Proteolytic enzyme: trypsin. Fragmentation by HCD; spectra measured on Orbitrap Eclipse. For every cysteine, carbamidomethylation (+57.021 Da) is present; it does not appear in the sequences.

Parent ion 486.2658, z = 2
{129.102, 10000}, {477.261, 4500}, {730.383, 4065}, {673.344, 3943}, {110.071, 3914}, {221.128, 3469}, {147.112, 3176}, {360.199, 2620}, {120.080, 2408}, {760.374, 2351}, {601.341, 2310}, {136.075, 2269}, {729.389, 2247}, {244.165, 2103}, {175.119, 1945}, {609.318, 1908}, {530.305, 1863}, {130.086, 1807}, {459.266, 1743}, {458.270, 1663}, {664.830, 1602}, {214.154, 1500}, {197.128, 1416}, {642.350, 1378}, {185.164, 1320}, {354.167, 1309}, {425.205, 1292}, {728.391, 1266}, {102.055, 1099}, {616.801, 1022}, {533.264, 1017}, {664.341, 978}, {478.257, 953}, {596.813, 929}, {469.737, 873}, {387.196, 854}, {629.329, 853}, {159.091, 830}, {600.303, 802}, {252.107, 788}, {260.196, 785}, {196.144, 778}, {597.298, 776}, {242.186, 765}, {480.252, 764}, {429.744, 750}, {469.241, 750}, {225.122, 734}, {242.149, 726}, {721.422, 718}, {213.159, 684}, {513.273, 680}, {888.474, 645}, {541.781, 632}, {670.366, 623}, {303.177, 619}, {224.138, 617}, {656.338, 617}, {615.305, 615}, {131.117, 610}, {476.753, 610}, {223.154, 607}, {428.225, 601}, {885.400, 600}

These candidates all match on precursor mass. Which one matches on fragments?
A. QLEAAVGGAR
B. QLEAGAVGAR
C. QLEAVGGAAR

Chosen: A (QLEAAVGGAR).

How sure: 99%
Identified fragments: precursor-H2O^2 at 477.261; y8 at 730.383; y4 at 360.199; y7 at 601.341; y1 at 175.119; y6 at 530.305; y5 at 459.266; a2 at 214.154; b3-NH3 at 354.167; b4-NH3 at 425.205; imm(E) at 102.055; b2-NH3 at 225.122; b2 at 242.149; y3 at 303.177; b2-H2O at 224.138